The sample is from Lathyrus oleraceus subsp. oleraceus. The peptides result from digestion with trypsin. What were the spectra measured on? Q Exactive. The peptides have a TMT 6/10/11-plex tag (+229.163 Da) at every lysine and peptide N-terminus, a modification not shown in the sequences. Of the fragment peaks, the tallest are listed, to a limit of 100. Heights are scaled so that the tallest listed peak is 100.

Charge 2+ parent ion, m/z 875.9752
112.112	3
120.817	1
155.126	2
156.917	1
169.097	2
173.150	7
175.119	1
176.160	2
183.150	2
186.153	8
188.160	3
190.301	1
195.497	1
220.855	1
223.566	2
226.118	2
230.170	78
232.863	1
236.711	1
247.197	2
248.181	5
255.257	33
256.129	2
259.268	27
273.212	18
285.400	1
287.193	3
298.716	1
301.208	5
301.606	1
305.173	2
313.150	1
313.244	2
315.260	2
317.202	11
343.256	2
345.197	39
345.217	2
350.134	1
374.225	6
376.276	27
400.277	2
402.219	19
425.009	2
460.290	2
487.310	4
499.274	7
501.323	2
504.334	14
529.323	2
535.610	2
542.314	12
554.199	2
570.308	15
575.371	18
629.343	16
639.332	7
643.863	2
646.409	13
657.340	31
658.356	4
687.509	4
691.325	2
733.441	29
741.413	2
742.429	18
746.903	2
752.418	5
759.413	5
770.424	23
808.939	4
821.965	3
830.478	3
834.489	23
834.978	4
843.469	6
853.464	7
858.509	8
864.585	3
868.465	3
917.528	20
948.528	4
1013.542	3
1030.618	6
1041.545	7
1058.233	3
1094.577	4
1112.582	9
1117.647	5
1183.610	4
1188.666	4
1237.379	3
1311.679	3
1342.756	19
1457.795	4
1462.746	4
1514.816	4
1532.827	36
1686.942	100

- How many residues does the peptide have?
  Length: 13 residues.

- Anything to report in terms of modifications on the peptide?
  Yes, the peptide bears oxidation on M7.

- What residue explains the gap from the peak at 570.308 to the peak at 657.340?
  A gap of 87.032 fits serine (S), residue mass 87.032.

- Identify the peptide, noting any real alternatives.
  DGPASLM[Oxidation]TSAAQK 0.99

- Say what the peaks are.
  226.118 (internal GPA), 230.170 (tag ion), 256.129 (internal PAS), 313.150 (internal GPAS), 317.202 (a1+), 345.197 (b1+), 374.225 (a2+), 376.276 (y1+), 402.219 (b2+), 487.310 (y2-NH3+), 499.274 (b3+), 504.334 (y2+), 542.314 (a4+), 570.308 (b4+), 575.371 (y3+), 629.343 (a5+), 639.332 (b5-H2O+), 646.409 (y4+), 657.340 (b5+), 733.441 (y5+), 742.429 (a6+), 752.418 (b6-H2O+), 770.424 (b6+), 834.489 (y6+), 853.464 (b7-CH4SO+), 917.528 (y7-CH4SO+), 1041.545 (b9-CH4SO+), 1112.582 (b10-CH4SO+), 1117.647 (y9-CH4SO+), 1183.610 (b11-CH4SO+), 1311.679 (b12-CH4SO+), 1342.756 (y12-CH4SO+)